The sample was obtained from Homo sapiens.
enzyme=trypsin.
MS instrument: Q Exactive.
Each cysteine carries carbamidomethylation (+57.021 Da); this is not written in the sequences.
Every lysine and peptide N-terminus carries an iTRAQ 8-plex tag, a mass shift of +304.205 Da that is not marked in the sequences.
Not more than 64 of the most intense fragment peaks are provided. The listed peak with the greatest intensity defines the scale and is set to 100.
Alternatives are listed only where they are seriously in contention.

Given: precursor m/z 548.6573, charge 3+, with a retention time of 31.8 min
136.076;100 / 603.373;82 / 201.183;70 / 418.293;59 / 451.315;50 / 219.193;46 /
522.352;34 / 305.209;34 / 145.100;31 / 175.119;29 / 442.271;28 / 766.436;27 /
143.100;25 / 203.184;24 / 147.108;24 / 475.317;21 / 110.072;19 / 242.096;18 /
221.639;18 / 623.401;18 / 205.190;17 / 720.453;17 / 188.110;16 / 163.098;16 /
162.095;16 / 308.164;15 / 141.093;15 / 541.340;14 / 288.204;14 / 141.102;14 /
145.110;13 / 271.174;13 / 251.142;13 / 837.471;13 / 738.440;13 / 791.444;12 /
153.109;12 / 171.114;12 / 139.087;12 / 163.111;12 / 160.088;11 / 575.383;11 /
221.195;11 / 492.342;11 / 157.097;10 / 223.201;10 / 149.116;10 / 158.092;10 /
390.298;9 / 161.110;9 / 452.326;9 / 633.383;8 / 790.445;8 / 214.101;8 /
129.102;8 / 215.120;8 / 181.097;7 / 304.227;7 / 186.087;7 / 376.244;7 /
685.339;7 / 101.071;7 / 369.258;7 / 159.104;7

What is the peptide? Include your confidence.
  LGQYASPTAK (firm, 99%)

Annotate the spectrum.
mz,ion
451.315,y1
522.352,y2
623.401,y3
720.453,y4
418.293,b1
475.317,b2
603.373,b3
766.436,b4
837.471,b5
390.298,a1
575.383,a3
738.440,a4
101.071,Imm-Q
136.076,Imm-Y
305.209,intact tag

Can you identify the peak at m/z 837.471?
The ion observed at m/z 837.471 is b5. It represents the first 5 residues (LGQYA), charge 1+.

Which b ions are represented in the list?
b1, b2, b3, b4 and b5.

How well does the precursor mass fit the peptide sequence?
The mass error is -0.2 ppm, as the calculated m/z is 548.6574.

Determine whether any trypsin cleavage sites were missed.
Missed sites: 0.